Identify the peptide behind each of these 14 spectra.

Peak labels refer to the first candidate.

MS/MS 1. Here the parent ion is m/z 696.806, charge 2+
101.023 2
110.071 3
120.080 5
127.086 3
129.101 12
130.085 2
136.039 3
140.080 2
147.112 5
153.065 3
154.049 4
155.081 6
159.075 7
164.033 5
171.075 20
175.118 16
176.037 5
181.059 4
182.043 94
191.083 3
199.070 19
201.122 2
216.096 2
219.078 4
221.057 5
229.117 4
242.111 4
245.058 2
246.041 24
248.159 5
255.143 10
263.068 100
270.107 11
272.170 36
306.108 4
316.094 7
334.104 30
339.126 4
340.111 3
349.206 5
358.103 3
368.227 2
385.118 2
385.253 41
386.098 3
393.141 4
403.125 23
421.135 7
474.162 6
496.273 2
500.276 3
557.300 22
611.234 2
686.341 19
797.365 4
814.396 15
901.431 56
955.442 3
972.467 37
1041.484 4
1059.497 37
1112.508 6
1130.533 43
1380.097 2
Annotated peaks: 159.075 [internal-AS] | 175.118 [y_1] | 191.083 [internal-M[Oxidation]A-28] | 199.070 [b_2-64] | 201.122 [internal-DL-28] | 216.096 [internal-SQ] | 219.078 [internal-M[Oxidation]A] | 229.117 [internal-DL] | 245.058 [b_2-18] | 255.143 [y_2-17] | 263.068 [b_2] | 270.107 [b_3-64] | 272.170 [y_2] | 306.108 [a_3] | 316.094 [b_3-18] | 334.104 [b_3] | 368.227 [y_3-17] | 385.253 [y_3] | 393.141 [a_4] | 403.125 [b_4-18] | 421.135 [b_4] | 474.162 [b_5-18] | 500.276 [y_4] | 557.300 [y_5] | 686.341 [y_6] | 797.365 [y_7-17] | 814.396 [y_7] | 901.431 [y_8] | 955.442 [y_9-17] | 972.467 [y_9] | 1041.484 [y_10-18] | 1059.497 [y_10] | 1130.533 [y_11]
Peptide matches:
1) DM[Oxidation]ASASQEGDLPR [0.99]

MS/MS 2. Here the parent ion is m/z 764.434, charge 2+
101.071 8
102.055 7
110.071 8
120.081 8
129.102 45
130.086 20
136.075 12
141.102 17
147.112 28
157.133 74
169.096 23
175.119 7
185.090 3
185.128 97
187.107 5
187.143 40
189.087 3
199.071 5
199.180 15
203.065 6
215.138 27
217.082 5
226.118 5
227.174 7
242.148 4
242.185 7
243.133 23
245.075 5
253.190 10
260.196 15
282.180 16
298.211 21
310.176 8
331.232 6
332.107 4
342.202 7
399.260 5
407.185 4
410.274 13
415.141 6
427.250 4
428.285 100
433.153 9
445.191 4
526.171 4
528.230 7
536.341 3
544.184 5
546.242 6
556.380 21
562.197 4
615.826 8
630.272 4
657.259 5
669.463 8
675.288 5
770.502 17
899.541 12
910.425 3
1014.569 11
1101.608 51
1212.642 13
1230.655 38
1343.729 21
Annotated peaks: 102.055 [immonium E] | 129.102 [y_1-18] | 130.086 [y_1-17] | 141.102 [internal-PA-28] | 147.112 [y_1] | 157.133 [a_2] | 169.096 [internal-PA] | 185.128 [b_2] | 187.143 [internal-TL-28] | 189.087 [internal-ES-28] | 199.071 [internal-ES-18] | 199.180 [internal-LI-28] | 203.065 [internal-SD] | 215.138 [internal-TL] | 217.082 [internal-ES] | 227.174 [internal-LI] | 242.185 [y_2-18] | 243.133 [internal-IE] | 245.075 [internal-DE] | 260.196 [y_2] | 282.180 [internal-PAL] | 298.211 [b_3] | 331.232 [y_3] | 332.107 [internal-ESD] | 399.260 [a_4] | 410.274 [y_4-18] | 427.250 [b_4] | 428.285 [y_4] | 433.153 [internal-SDET] | 445.191 [internal-IESD] | 556.380 [y_5] | 615.826 [y_11^2+] | 669.463 [y_6] | 770.502 [y_7] | 899.541 [y_8] | 1014.569 [y_9] | 1101.608 [y_10] | 1212.642 [y_11-18] | 1230.655 [y_11] | 1343.729 [y_12]
Peptide matches:
1) ALIESDETLKPALK [0.99]

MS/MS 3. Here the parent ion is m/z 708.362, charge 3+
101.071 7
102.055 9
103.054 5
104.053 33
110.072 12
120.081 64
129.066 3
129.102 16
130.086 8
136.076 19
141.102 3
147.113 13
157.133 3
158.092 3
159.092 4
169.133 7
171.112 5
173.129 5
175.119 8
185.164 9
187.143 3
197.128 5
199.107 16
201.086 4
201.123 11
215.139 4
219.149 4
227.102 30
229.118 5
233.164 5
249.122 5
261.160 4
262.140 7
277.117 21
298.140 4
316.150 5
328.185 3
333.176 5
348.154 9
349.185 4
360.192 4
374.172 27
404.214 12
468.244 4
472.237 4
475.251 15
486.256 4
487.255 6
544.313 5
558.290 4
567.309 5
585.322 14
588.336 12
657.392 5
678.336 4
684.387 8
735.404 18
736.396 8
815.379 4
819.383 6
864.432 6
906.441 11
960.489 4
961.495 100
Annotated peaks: 102.055 [immonium E] | 104.053 [immonium M] | 120.081 [immonium F] | 129.102 [y_1-18] | 130.086 [y_1-17] | 147.113 [y_1] | 171.112 [b_2] | 199.107 [internal-PE-28] | 201.086 [internal-EA] | 201.123 [internal-EV-28] | 227.102 [internal-PE] | 229.118 [internal-EV] | 233.164 [internal-FL-28] | 249.122 [internal-FE-28] | 261.160 [internal-FL] | 262.140 [y_2] | 277.117 [internal-FE] | 316.150 [y_3-17] | 328.185 [internal-EVV] | 333.176 [y_3] | 348.154 [internal-FEA] | 374.172 [internal-PEF] | 404.214 [y_4] | 468.244 [b_5-18] | 475.251 [y_5] | 486.256 [b_5] | 487.255 [internal-PEFL] | 558.290 [internal-PEFLA] | 567.309 [b_6-18] | 585.322 [b_6] | 588.336 [y_6] | 684.387 [b_7] | 735.404 [y_7] | 864.432 [y_8] | 960.489 [b_9] | 961.495 [y_9]
Peptide matches:
1) LGSEVVVFEAMPEFLAAADK [0.99]

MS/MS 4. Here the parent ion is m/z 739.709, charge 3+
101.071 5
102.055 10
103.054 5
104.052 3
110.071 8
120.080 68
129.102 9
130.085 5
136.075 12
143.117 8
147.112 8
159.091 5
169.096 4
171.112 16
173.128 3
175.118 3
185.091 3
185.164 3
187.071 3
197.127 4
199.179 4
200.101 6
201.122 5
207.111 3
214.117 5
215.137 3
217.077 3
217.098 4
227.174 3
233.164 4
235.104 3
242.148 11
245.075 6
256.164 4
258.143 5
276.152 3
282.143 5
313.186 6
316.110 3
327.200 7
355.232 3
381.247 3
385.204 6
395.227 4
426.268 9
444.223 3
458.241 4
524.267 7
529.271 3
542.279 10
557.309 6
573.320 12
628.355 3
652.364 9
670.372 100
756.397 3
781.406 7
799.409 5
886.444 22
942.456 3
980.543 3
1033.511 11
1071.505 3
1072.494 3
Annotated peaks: 101.071 [immonium Q] | 102.055 [immonium E] | 104.052 [immonium M] | 120.080 [immonium F] | 129.102 [y_1-18] | 130.085 [y_1-17] | 143.117 [a_2] | 147.112 [y_1] | 171.112 [b_2] | 173.128 [internal-SI-28] | 185.091 [internal-PS] | 187.071 [internal-AD] | 200.101 [internal-AQ] | 201.122 [internal-SI] | 207.111 [internal-FS-28] | 214.117 [internal-AAA] | 235.104 [internal-FS] | 242.148 [b_3] | 245.075 [internal-DE] | 256.164 [internal-AAL] | 258.143 [y_2-18] | 276.152 [y_2] | 282.143 [internal-PPS] | 313.186 [b_4] | 316.110 [internal-ADE] | 327.200 [internal-AAAL] | 395.227 [internal-PPSI] | 426.268 [b_5] | 444.223 [internal-LMAQ] | 524.267 [internal-PPSIE] | 557.309 [b_6] | 573.320 [y_5] | 652.364 [y_6-18] | 670.372 [y_6] | 756.397 [b_8] | 781.406 [y_7-18] | 799.409 [y_7] | 886.444 [y_8] | 942.456 [b_10] | 1033.511 [y_9] | 1071.505 [b_11]
Peptide matches:
1) VAAALMAQADELFSEPPSIEK [0.99]

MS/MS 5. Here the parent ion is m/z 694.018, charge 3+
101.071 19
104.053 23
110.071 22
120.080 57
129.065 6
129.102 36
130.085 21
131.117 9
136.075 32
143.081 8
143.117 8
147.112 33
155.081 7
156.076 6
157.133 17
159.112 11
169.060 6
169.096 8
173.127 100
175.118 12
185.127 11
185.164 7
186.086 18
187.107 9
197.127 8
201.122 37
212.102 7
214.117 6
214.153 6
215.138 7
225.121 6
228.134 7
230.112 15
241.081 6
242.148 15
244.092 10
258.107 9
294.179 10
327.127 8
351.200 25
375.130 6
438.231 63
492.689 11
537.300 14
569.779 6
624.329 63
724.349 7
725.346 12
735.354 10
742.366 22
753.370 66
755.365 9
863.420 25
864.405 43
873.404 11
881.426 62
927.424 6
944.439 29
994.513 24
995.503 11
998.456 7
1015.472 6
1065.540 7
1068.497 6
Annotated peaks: 101.071 [immonium Q] | 104.053 [immonium M] | 120.080 [immonium F] | 129.102 [y_1-18] | 130.085 [y_1-17] | 143.081 [internal-AA] | 147.112 [y_1] | 157.133 [internal-AL-28] | 159.112 [internal-SV-28] | 169.096 [internal-SV-18] | 173.127 [a_2] | 185.127 [internal-AL] | 186.086 [internal-GQ] | 187.107 [internal-SV] | 201.122 [b_2] | 214.117 [internal-AAA] | 214.153 [internal-QL-28] | 228.134 [internal-LN] | 230.112 [internal-QE-28] | 242.148 [internal-QL] | 244.092 [internal-NE] | 258.107 [internal-QE] | 294.179 [y_2] | 351.200 [y_3] | 375.130 [internal-NEM] | 438.231 [y_4] | 537.300 [y_5] | 624.329 [y_6] | 724.349 [b_7-18] | 725.346 [b_7-17] | 735.354 [y_7-18] | 742.366 [b_7] | 753.370 [y_7] | 863.420 [y_8-18] | 864.405 [y_8-17] | 873.404 [b_8] | 881.426 [y_8] | 927.424 [b_9-17] | 944.439 [b_9] | 994.513 [y_9] | 998.456 [b_10-17] | 1015.472 [b_10] | 1065.540 [y_10] | 1068.497 [b_11-18]
Peptide matches:
1) SIGQLNEMAAALQESVSGFK [0.99]

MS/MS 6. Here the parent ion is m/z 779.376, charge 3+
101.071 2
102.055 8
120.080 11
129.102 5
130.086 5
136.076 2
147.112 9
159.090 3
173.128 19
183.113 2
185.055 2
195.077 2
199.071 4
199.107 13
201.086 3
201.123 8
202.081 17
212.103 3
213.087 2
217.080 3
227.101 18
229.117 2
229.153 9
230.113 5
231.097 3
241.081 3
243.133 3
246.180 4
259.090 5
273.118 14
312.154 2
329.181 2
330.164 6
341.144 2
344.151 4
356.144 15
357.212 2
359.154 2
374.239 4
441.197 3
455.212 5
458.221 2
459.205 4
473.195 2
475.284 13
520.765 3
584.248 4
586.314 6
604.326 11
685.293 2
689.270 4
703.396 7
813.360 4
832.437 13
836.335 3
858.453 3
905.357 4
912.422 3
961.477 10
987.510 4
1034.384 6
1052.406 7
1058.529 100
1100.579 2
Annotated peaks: 101.071 [immonium Q] | 102.055 [immonium E] | 120.080 [immonium F] | 129.102 [y_1-18] | 130.086 [y_1-17] | 147.112 [y_1] | 185.055 [b_2-17] | 199.071 [internal-TD-18] | 199.107 [internal-PE-28] | 201.086 [internal-AE] | 201.123 [internal-EV-28] | 202.081 [b_2] | 212.103 [internal-TQ-18] | 213.087 [internal-ET-18] | 217.080 [internal-TD] | 227.101 [internal-PE] | 229.117 [internal-EV] | 229.153 [y_2-17] | 230.113 [internal-TQ] | 231.097 [internal-ET] | 241.081 [internal-EE-18] | 243.133 [internal-EI] | 246.180 [y_2] | 259.090 [internal-EE] | 273.118 [b_3] | 312.154 [internal-SEI-18] | 329.181 [internal-TQV] | 330.164 [internal-SEI] | 341.144 [internal-ETQ-18] | 344.151 [b_4] | 356.144 [internal-PEE] | 357.212 [y_3-17] | 359.154 [internal-ETQ] | 374.239 [y_3] | 455.212 [internal-PEEV] | 458.221 [internal-VETQ] | 459.205 [internal-EVET] | 473.195 [b_5] | 475.284 [y_4] | 520.765 [y_9-18^2+] | 586.314 [y_10^2+] | 604.326 [y_5] | 689.270 [b_7] | 703.396 [y_6] | 832.437 [y_7] | 836.335 [b_8] | 905.357 [b_9-18] | 961.477 [y_8] | 1052.406 [b_10] | 1058.529 [y_9]
Peptide matches:
1) SNAAETDFSEILPEEVETQVK [0.99]

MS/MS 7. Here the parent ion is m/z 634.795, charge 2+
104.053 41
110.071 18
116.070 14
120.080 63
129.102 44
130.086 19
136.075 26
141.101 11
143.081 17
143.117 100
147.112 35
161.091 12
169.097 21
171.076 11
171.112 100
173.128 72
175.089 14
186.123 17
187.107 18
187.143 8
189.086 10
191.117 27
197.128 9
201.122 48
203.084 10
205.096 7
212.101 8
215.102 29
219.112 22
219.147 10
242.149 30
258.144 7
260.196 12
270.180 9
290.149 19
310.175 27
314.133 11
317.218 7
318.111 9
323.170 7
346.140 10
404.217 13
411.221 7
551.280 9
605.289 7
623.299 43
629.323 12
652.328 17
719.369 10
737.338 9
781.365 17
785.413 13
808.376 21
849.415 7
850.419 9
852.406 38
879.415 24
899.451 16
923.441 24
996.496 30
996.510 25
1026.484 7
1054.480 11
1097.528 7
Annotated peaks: 104.053 [immonium M] | 120.080 [immonium F] | 129.102 [y_1-18] | 130.086 [y_1-17] | 147.112 [y_1] | 187.107 [a_2] | 215.102 [b_2] | 258.144 [y_2-18] | 318.111 [internal-DMA] | 346.140 [b_3] | 404.217 [y_4] | 551.280 [y_5] | 652.328 [y_6] | 781.365 [y_7] | 852.406 [y_8] | 923.441 [y_9] | 1054.480 [y_10]
Peptide matches:
1) VDMAAETFGAEK [0.99]

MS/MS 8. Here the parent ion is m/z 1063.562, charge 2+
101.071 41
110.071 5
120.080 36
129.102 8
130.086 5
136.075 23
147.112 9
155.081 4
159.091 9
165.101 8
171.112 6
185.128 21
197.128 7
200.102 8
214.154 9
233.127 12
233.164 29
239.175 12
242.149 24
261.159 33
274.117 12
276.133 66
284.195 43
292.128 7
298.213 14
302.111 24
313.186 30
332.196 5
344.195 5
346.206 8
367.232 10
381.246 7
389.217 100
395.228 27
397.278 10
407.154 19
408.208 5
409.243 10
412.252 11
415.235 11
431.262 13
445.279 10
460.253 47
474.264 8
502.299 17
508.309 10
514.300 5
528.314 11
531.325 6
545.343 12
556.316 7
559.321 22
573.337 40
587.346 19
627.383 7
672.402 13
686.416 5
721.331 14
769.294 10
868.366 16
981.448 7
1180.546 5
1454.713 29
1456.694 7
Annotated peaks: 101.071 [immonium Q] | 120.080 [immonium F] | 129.102 [y_1-18] | 130.086 [y_1-17] | 136.075 [immonium Y] | 147.112 [y_1] | 233.164 [a_2] | 261.159 [b_2] | 284.195 [internal-LAV] | 313.186 [internal-QLA] | 346.206 [y_3] | 381.246 [internal-LAVP] | 389.217 [b_3] | 412.252 [internal-QLAV] | 460.253 [internal-FQLA] | 474.264 [y_4] | 502.299 [b_4] | 545.343 [a_5] | 556.316 [b_5-17] | 573.337 [b_5] | 587.346 [y_5] | 672.402 [b_6] | 686.416 [y_6] | 1454.713 [y_12]
Peptide matches:
1) IFQLAVPYSYEEVLQAQK [0.99]

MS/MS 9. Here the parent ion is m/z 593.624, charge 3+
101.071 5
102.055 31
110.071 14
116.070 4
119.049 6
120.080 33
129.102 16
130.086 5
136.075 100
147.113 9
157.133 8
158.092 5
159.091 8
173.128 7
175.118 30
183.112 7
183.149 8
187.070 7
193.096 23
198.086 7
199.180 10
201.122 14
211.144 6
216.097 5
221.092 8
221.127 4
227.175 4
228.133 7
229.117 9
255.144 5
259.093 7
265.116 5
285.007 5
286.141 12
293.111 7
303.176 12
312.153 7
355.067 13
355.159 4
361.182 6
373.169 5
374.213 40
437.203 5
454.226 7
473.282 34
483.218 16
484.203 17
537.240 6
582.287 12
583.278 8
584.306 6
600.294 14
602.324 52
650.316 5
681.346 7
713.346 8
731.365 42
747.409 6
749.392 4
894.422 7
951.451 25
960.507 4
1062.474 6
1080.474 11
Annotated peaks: 101.071 [a_1] | 102.055 [immonium E] | 136.075 [immonium Y] | 158.092 [y_1-17] | 173.128 [internal-SL-28] | 175.118 [y_1] | 183.112 [internal-SL-18] | 187.070 [internal-EG] | 193.096 [internal-GY-28] | 198.086 [b_2-18] | 201.122 [internal-SL] | 216.097 [b_2] | 221.092 [internal-GY] | 229.117 [internal-VE] | 259.093 [internal-EE] | 265.116 [internal-YE-28] | 286.141 [internal-LGD] | 293.111 [internal-YE] | 303.176 [y_2] | 312.153 [b_3-17] | 373.169 [internal-SLGD] | 374.213 [y_3] | 473.282 [y_4] | 483.218 [b_5-18] | 484.203 [b_5-17] | 582.287 [b_6-18] | 600.294 [b_6] | 602.324 [y_5] | 731.365 [y_6] | 894.422 [y_7] | 951.451 [y_8] | 1062.474 [y_9-18]
Peptide matches:
1) QSLGDVVEGYEEVAQR [0.99]

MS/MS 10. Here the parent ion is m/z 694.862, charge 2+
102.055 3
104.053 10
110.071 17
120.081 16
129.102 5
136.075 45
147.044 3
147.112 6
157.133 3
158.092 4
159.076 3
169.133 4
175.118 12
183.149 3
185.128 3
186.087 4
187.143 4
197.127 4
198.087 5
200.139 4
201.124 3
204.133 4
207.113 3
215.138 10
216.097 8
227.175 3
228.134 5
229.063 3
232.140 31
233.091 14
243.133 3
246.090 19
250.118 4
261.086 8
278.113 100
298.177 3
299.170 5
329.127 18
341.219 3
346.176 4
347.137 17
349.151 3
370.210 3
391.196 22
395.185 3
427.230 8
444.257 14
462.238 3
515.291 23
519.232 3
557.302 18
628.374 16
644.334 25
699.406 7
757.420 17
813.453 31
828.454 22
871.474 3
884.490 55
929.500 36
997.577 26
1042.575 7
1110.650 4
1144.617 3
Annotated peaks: 104.053 [immonium M] | 158.092 [y_1-17] | 175.118 [y_1] | 229.063 [b_2-17] | 232.140 [y_2] | 246.090 [b_2] | 298.177 [internal-LSP] | 329.127 [b_3-18] | 347.137 [b_3] | 370.210 [y_7-18^2+] | 557.302 [y_5] | 644.334 [y_6] | 757.420 [y_7] | 828.454 [y_8] | 929.500 [y_9]
Peptide matches:
1) MNTLTALSPIDGR [0.99]

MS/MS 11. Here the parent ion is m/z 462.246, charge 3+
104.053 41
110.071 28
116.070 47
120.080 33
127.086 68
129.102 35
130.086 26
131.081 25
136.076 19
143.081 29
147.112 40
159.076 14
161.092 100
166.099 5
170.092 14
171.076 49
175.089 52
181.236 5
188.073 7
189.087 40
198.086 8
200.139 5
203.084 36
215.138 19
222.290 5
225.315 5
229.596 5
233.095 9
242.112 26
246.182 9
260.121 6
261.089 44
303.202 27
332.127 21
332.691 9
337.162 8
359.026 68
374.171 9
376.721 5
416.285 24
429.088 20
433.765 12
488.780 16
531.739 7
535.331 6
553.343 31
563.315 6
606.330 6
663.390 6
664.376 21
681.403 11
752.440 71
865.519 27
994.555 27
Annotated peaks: 104.053 [immonium M] | 110.071 [immonium H] | 129.102 [y_1-18] | 130.086 [y_1-17] | 131.081 [internal-SA-28] | 147.112 [y_1] | 159.076 [internal-SA] | 161.092 [a_2] | 171.076 [b_2-18] | 175.089 [internal-AM-28] | 189.087 [b_2] | 203.084 [internal-AM] | 233.095 [internal-ME-28] | 242.112 [b_3-18] | 246.182 [y_2] | 260.121 [b_3] | 261.089 [internal-ME] | 303.202 [y_3] | 332.127 [internal-AME] | 332.691 [y_6-17^2+] | 337.162 [internal-AQH] | 374.171 [internal-MEL] | 376.721 [y_7^2+] | 416.285 [y_4] | 488.780 [y_9-18^2+] | 553.343 [y_5] | 563.315 [y_10^2+] | 664.376 [y_6-17] | 681.403 [y_6] | 752.440 [y_7] | 865.519 [y_8] | 994.555 [y_9]
Peptide matches:
1) TSAMELAQHLGVK [0.99]

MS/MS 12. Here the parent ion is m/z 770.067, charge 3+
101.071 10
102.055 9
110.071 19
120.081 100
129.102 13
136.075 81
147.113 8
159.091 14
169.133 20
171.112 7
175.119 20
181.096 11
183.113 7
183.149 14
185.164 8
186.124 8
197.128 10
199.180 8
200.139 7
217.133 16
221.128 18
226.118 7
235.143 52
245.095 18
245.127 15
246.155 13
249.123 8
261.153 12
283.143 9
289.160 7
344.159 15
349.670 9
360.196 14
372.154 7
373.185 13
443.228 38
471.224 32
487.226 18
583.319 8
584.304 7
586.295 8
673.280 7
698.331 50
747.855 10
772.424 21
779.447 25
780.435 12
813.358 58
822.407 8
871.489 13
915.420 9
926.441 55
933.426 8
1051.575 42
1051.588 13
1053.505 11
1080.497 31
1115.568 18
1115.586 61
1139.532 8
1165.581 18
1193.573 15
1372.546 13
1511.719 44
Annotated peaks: 101.071 [immonium Q] | 102.055 [immonium E] | 120.081 [immonium F] | 175.119 [y_1] | 344.159 [internal-PM[Oxidation]V] | 586.295 [b_5-17] | 772.424 [y_6] | 871.489 [y_7] | 915.420 [b_9-18] | 933.426 [b_9] | 1051.575 [y_9-64] | 1080.497 [b_10] | 1115.586 [y_9] | 1165.581 [a_11] | 1193.573 [b_11]
Peptide matches:
1) RFGLEGGESFIPM[Oxidation]VNEIIQR [0.90]

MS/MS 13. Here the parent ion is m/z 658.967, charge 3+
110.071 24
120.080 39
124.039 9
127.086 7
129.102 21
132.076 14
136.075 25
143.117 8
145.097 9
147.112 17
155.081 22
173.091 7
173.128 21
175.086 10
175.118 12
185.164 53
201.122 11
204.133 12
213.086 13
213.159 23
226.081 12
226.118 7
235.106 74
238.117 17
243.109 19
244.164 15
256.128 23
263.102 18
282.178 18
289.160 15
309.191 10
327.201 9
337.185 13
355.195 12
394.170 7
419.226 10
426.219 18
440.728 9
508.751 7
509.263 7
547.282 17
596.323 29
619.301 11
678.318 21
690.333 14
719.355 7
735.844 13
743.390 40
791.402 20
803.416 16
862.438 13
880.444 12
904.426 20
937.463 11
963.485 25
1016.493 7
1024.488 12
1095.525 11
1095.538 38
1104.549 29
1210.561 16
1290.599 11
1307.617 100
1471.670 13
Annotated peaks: 110.071 [immonium H] | 120.080 [immonium F] | 136.075 [immonium Y] | 175.118 [y_1] | 213.086 [internal-PD] | 235.106 [a_2] | 243.109 [internal-NQ] | 263.102 [b_2] | 289.160 [y_3] | 426.219 [y_4] | 440.728 [y_8^2+] | 596.323 [y_6] | 735.844 [y_14^2+] | 743.390 [y_7] | 880.444 [y_8] | 937.463 [y_9] | 1095.538 [y_11] | 1210.561 [y_12] | 1290.599 [y_13-17] | 1307.617 [y_13]
Peptide matches:
1) DFNQYPDASGHFGIHGGR [0.99]

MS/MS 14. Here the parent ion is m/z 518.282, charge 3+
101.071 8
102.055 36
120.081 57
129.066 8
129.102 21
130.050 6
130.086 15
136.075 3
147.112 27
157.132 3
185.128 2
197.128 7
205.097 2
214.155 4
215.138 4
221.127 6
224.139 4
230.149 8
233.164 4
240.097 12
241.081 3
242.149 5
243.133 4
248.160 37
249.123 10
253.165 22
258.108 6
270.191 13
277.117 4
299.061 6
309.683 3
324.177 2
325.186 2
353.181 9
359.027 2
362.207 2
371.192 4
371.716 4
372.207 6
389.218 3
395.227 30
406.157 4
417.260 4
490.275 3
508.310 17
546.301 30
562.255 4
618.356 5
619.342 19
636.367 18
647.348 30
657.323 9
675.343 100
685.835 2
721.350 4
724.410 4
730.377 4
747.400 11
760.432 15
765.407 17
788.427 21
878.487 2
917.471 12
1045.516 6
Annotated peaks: 101.071 [immonium Q] | 102.055 [immonium E] | 120.081 [immonium F] | 129.102 [y_1-18] | 130.086 [y_1-17] | 147.112 [y_1] | 214.155 [internal-QL-28] | 215.138 [internal-EL-28] | 221.127 [internal-FT-28] | 230.149 [y_2-18] | 240.097 [internal-EQ-18] | 242.149 [internal-QL] | 243.133 [internal-EL] | 248.160 [y_2] | 249.123 [internal-FT] | 253.165 [b_2-17] | 258.108 [internal-EQ] | 270.191 [b_2] | 277.117 [internal-FE] | 309.683 [y_5-18^2+] | 353.181 [internal-LEQ-18] | 362.207 [internal-LFT] | 371.192 [internal-LEQ] | 389.218 [internal-QLF] | 395.227 [y_3] | 406.157 [internal-FEE] | 417.260 [b_3] | 508.310 [y_4] | 546.301 [b_4] | 562.255 [internal-RFEE] | 618.356 [y_5-18] | 619.342 [y_5-17] | 636.367 [y_5] | 647.348 [a_5] | 675.343 [b_5] | 747.400 [y_6-18] | 760.432 [a_6] | 765.407 [y_6] | 788.427 [b_6] | 878.487 [y_7] | 917.471 [b_7] | 1045.516 [b_8]
Peptide matches:
1) LRFEELEQLFTK [0.99]

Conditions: Proteins were subjected to digestion with trypsin. Acquisition was done on Q Exactive. The peak lists were processed by MaxQuant, which moves fragments of known charge to their 1+ m/z.